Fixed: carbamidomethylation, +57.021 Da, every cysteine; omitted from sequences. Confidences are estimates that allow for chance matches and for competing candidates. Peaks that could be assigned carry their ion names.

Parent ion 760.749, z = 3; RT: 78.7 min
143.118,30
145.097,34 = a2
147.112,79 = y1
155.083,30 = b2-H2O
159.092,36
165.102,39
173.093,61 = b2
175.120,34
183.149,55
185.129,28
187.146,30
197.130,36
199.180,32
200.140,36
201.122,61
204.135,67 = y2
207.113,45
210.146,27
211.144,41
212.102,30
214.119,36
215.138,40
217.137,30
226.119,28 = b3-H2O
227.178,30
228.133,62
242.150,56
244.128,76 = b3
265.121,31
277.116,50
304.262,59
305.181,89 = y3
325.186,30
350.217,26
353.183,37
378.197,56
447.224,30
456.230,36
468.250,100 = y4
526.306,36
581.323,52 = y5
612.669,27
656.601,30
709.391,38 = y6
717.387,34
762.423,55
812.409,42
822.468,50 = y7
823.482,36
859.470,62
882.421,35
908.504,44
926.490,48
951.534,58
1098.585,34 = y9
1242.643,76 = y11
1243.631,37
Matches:
1. TAALQNVNILGSFELQLYTGK | 99%
Calculated monoisotopic mass: 2279.2161 Da | Intensity explained: 32% | Taxon: Homo sapiens | Measured neutral mass: 2279.225 Da | Order not fixed by the main ion series: T1-A2, L4-L10, G11-S12, F13-E14

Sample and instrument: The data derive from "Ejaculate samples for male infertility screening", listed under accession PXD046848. The sample derives from Homo sapiens. Conditions of this sample: material: seminal plasma; clinical group: healthy normozoospermic fertile. The proteins were cleaved with trypsin. Measured on Q Exactive HF.